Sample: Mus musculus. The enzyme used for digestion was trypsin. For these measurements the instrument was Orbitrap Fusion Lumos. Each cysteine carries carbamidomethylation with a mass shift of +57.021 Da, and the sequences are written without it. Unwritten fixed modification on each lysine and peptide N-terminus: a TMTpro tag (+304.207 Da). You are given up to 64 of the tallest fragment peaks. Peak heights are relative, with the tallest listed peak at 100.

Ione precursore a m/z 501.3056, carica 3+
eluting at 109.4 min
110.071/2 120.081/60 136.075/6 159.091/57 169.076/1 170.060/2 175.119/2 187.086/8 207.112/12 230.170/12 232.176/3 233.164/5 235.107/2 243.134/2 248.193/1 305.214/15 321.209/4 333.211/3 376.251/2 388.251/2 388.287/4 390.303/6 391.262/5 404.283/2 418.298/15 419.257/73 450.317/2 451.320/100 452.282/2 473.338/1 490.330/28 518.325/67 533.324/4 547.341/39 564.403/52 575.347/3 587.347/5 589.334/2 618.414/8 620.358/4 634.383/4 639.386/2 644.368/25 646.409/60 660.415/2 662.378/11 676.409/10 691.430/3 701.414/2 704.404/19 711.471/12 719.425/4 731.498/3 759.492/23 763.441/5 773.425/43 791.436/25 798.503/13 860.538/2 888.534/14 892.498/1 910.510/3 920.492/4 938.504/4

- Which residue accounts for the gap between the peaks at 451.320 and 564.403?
  Between the peaks lies a gap of 113.083, matching leucine or isoleucine (L/I), for which the residue mass is 113.084.

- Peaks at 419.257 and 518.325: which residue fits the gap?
  The gap amounts to 99.068; the matching residue is valine (V) at residue mass 99.068.

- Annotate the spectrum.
  451.320: y1 +K; 564.403: y2 +L; 711.471: y3 +F; 798.503: y4 +S; 419.257: b1 +N; 518.325: b2 +V; 704.404: b3 +W; 791.436: b4 +S; 938.504: b5 +F; 533.324: y6-H2O²⁺; 773.425: b4-H2O; 920.492: b5-H2O; 391.262: a1; 490.330: a2; 676.409: a3; 763.441: a4; 910.510: a5; 207.112: internal SF-CO; 235.107: internal SF; 120.081: F immonium; 159.091: W immonium; 305.214: whole tag

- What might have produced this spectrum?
  NVWSFLK (confident, 99%)